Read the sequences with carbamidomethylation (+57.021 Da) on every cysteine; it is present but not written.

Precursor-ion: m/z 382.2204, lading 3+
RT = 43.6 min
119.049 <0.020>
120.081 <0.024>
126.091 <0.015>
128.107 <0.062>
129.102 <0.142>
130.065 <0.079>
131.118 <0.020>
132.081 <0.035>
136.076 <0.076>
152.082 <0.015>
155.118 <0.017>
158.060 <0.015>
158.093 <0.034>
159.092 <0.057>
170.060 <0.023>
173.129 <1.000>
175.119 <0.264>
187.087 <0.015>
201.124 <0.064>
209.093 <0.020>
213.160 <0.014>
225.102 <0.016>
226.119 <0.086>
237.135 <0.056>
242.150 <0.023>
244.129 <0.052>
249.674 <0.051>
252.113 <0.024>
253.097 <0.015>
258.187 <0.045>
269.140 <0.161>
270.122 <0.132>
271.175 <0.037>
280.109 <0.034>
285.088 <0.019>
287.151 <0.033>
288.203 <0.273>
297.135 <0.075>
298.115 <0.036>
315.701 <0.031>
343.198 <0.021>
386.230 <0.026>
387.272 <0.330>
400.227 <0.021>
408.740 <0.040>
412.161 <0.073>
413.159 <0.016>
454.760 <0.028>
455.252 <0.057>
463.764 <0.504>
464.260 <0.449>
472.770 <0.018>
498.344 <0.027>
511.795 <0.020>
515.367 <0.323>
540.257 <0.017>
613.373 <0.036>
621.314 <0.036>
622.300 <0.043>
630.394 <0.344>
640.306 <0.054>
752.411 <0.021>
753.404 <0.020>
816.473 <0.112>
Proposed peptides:
#1 SLQWDKVLR 99%
Molecular formula: C52H85N15O14 | Calculated mass: 1143.6400 Da | Precursor error: -0.6 ppm | Matched intensity: 71% | Backbone bonds with an ion: 7 of 8 | Taxon: Homo sapiens | Neutral mass: 1143.639 Da | Residues the ladder does not order: S1-L2
Fragment assignments:
- y1-NH3, 158.093
- imm(W), 159.092
- a2, 173.129
- y1, 175.119
- b2, 201.124
- int. VL, 213.160
- int. LQ, 242.150
- int. DK, 244.129
- y4-NH3++, 249.674
- y4++, 258.187
- y2-NH3, 271.175
- y2, 288.203
- y5++, 315.701
- int. DKV, 343.198
- y3, 387.272
- y6-NH3++, 400.227
- y6++, 408.740
- y7-H2O++, 463.764
- y7-NH3++, 464.260
- y7++, 472.770
- y4-NH3, 498.344
- y4, 515.367
- y5, 630.394
- y6, 816.473

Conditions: The sample was sourced from Homo sapiens. Proteins were digested with trypsin. Fragmentation mode: HCD.